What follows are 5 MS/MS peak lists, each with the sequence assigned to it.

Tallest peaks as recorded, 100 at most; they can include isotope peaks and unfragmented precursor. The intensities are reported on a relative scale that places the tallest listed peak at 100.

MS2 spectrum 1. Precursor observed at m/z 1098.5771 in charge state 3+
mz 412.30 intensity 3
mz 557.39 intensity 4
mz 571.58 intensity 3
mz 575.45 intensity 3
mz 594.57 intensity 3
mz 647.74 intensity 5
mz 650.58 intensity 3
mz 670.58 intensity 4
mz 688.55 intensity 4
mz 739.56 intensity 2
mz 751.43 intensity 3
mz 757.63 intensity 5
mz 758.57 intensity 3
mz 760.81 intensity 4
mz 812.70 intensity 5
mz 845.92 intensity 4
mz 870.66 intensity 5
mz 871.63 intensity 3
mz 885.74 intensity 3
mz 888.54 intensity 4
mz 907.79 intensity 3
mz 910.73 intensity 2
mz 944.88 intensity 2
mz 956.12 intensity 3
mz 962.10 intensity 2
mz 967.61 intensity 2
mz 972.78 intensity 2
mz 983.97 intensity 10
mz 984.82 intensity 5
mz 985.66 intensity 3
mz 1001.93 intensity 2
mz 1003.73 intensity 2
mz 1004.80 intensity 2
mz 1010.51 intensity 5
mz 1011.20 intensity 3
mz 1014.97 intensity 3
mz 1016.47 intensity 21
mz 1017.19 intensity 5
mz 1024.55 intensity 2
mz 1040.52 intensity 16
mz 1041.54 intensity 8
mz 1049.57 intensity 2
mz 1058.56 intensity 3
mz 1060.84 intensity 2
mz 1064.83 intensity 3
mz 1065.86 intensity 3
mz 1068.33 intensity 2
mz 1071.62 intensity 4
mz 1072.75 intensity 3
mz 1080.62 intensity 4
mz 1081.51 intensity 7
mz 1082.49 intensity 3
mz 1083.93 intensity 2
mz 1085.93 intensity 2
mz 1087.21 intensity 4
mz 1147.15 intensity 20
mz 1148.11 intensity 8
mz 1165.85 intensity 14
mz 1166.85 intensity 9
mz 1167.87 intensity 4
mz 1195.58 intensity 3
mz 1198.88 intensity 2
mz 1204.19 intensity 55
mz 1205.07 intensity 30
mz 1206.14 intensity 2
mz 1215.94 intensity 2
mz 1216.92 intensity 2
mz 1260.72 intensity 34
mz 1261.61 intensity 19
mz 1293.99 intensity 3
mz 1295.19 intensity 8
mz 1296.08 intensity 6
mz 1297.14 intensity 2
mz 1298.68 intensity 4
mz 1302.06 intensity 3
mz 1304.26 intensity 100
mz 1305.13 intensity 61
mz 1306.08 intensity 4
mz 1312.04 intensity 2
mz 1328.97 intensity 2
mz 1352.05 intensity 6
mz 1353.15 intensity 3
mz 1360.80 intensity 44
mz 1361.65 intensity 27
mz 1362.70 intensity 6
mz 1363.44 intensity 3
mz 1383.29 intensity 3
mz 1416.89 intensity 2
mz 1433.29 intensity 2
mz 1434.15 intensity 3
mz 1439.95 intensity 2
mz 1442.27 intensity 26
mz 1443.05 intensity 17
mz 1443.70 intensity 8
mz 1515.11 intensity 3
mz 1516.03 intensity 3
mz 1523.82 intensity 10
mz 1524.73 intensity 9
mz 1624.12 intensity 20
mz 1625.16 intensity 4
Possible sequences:
  TFYYLSLNNVLFEGILLKPSMVTPGADYK, 0.90
Modified residues: none
Theoretical neutral mass: 3292.7094 Da
Observed mass: 3292.709 Da
Order not shown by the fragments: T1-Y3, Y4-L7, N8-V10, F12-K18, P19-K29
Peak labels: y26^2 = 1442.27, y19^2 = 1040.52, y11 = 1165.85, y18^2 = 983.97, y11+i = 1166.85, b7 = 888.54, b3 = 412.30

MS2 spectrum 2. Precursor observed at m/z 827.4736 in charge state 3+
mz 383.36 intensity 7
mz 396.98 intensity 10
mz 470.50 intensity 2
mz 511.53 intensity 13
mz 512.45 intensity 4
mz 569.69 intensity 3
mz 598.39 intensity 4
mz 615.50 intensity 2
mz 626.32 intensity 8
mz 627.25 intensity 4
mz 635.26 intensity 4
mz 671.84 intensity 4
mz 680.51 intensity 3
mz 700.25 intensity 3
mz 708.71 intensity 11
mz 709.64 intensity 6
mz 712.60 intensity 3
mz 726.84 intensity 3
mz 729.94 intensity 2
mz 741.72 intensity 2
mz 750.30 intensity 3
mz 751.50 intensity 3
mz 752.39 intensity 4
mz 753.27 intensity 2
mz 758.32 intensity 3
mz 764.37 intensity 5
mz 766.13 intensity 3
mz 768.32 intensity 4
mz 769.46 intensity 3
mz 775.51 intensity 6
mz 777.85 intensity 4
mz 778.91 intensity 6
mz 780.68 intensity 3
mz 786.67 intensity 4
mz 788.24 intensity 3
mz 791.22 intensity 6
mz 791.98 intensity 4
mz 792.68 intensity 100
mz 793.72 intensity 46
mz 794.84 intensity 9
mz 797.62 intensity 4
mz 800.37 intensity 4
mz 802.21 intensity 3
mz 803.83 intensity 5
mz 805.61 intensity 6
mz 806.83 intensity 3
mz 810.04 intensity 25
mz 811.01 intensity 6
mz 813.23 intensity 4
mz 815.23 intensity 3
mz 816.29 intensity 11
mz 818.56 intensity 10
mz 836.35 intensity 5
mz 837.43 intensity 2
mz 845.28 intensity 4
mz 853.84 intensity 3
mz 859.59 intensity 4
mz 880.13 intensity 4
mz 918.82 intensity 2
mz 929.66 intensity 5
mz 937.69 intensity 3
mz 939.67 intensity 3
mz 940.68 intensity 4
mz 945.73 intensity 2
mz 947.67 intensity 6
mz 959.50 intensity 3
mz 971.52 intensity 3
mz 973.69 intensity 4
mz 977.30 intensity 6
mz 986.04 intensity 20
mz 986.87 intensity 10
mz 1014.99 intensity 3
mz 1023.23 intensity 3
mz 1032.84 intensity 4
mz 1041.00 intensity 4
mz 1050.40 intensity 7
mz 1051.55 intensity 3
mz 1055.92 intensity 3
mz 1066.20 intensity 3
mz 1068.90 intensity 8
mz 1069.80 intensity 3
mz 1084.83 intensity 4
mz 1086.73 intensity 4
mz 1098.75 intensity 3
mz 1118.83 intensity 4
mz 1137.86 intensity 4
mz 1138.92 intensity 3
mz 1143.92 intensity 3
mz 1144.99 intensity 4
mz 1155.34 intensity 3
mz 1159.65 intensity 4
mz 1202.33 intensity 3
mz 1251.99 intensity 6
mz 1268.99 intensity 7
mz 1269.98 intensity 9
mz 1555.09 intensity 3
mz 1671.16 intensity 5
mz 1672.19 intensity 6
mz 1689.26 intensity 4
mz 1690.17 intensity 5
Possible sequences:
  SLVGLQLDLESIFSSVPALKPPGL, 0.90
Modified residues: none
Theoretical neutral mass: 2479.3938 Da
Observed mass: 2479.399 Da
Order not shown by the fragments: S1-L5, Q6-L9, S11-I12, S14-V16, P17-L19, P21-L24
Peak labels: y8 = 792.68, y8+i = 793.72, b19^2 = 986.04, y5 = 511.53, b13^2 = 708.71, y8^2 = 396.98, b10 = 1068.90, y4 = 383.36, b12 = 1268.99, y5+i = 512.45, b9 = 939.67, b10+i = 1069.80, b5 = 470.50

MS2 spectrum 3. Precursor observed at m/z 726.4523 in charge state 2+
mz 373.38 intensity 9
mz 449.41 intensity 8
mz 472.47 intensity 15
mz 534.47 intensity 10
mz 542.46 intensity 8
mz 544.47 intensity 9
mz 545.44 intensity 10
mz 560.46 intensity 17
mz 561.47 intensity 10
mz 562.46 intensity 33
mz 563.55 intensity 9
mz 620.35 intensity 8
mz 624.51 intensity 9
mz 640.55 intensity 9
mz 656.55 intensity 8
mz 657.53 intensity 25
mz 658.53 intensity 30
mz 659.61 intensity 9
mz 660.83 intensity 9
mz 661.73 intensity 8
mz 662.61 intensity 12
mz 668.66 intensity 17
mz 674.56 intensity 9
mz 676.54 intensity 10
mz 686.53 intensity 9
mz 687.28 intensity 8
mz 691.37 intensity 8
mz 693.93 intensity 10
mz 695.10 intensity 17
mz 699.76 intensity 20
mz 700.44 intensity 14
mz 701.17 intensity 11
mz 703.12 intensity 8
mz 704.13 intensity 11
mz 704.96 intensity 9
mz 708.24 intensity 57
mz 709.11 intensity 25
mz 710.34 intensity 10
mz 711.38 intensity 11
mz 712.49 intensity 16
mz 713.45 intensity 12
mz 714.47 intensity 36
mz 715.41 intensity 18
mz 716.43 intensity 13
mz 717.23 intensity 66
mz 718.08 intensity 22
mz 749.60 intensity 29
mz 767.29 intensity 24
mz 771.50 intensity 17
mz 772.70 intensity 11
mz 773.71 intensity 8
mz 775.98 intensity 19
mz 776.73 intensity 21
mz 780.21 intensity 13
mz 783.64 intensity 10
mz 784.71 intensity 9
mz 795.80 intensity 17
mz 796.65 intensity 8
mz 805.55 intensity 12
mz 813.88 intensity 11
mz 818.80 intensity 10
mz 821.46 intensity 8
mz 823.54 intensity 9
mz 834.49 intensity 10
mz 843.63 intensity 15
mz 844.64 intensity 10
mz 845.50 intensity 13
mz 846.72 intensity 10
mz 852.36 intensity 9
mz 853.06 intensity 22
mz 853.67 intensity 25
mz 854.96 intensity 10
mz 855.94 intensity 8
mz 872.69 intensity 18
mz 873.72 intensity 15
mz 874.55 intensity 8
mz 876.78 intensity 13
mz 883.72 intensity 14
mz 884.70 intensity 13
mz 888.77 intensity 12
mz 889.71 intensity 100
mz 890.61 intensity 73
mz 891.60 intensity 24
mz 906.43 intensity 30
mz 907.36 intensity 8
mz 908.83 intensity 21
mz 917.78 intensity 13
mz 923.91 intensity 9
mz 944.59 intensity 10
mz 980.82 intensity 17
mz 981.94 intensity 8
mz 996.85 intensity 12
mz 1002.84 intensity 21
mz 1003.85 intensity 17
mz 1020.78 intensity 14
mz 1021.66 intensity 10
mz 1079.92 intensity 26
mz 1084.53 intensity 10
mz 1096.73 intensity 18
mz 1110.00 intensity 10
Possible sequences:
  DKVILVQIAVPTR, 0.90
Modified residues: none
Theoretical neutral mass: 1450.8871 Da
Observed mass: 1450.890 Da
Order not shown by the fragments: D1-Q7, I8-A9, P11-R13
Peak labels: prec-H2O^2 = 717.23, y4 = 472.47, y3 = 373.38, y6 = 656.55

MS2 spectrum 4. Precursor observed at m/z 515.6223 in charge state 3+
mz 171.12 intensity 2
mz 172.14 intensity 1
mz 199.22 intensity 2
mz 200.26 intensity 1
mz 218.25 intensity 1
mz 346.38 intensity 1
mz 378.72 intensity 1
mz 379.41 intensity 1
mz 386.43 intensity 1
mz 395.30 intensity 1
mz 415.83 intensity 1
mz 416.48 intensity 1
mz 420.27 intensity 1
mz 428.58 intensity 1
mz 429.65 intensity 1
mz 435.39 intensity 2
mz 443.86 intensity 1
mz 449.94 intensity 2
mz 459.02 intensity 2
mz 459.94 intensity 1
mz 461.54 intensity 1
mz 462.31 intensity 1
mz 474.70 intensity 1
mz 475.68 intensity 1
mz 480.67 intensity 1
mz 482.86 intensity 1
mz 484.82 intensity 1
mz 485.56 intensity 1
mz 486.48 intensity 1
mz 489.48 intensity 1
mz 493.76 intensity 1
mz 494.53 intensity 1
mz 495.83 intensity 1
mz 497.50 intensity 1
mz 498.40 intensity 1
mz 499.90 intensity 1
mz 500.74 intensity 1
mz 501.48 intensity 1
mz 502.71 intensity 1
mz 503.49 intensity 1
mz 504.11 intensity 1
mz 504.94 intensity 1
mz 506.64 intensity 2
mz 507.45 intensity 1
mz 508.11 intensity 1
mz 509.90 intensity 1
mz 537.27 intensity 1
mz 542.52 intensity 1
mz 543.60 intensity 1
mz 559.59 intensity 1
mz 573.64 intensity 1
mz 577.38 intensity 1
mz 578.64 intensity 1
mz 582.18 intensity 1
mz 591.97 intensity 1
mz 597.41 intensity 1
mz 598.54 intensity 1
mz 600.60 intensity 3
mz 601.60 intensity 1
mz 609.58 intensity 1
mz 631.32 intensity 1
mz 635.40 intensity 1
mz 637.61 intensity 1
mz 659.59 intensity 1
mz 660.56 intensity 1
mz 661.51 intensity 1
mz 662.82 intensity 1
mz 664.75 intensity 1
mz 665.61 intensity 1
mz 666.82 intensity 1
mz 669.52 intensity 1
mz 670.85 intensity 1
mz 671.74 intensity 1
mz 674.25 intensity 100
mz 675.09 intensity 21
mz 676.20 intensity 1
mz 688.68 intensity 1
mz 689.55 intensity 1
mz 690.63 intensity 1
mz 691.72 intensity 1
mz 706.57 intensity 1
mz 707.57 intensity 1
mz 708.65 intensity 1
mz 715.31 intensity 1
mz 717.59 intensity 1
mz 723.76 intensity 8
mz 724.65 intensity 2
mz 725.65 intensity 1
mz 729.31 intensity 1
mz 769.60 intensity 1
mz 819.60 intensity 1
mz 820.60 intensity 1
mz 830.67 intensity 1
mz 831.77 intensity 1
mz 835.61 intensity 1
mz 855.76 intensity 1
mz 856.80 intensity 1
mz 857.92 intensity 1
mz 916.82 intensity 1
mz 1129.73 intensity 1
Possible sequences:
  VVFNVEFILHEAK, 0.90
Modified residues: none
Theoretical neutral mass: 1543.8399 Da
Observed mass: 1543.845 Da
Order not shown by the fragments: N4-K13
Peak labels: y11^2 = 674.25, y12^2 = 723.76, y10^2 = 600.60, b2 = 199.22, a2 = 171.12

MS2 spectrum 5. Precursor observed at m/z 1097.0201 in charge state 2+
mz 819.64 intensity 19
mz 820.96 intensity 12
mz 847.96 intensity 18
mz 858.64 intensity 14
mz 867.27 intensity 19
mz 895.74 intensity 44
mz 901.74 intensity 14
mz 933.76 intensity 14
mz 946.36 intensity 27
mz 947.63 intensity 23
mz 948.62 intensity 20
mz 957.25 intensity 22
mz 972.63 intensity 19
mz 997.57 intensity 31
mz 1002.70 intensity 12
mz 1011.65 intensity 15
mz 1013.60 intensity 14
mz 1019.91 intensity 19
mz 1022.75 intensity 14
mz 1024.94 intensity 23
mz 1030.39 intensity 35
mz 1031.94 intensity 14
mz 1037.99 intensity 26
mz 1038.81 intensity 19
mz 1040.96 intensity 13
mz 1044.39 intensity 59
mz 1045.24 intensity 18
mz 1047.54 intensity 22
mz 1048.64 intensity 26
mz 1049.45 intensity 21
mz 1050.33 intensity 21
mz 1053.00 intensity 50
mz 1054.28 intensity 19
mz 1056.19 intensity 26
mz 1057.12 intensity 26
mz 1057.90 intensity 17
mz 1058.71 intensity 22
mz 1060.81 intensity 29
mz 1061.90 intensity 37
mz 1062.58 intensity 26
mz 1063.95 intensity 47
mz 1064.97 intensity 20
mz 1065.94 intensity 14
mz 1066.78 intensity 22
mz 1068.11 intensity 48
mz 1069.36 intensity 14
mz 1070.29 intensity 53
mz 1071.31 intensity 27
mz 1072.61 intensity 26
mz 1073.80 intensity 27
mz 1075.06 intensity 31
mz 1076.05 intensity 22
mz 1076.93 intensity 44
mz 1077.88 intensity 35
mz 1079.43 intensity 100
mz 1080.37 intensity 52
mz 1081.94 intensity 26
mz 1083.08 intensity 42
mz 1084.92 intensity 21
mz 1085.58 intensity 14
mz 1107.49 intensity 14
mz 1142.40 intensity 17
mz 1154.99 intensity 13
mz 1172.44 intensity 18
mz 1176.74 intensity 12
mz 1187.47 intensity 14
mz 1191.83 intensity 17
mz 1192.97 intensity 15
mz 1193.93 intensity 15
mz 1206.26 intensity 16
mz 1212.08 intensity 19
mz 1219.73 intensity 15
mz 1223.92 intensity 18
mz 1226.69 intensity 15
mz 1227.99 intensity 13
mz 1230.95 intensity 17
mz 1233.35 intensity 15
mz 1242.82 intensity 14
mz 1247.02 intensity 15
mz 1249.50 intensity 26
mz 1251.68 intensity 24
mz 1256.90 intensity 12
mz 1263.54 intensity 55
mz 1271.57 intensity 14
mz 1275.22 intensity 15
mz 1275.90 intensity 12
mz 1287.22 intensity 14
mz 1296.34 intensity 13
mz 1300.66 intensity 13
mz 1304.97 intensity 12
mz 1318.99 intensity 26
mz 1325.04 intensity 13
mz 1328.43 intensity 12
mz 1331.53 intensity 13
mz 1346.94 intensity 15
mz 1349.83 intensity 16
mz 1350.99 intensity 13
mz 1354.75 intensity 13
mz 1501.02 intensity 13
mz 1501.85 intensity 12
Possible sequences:
  AEINSGSANGTMIQNMIQEGK, 0.90
Modified residues: none
Theoretical neutral mass: 2192.0202 Da
Observed mass: 2192.026 Da
Order not shown by the fragments: E2-I13, Q14-K21
Peak labels: y20^2 = 1061.90, y8 = 947.63

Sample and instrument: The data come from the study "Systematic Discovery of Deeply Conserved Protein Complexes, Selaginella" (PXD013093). The sample was taken from Selaginella moellendorffii. The peptides come from proteins digested with trypsin. Run on Orbitrap Fusion Lumos. Fragment masses are of low resolution, good to about 0.5 m/z.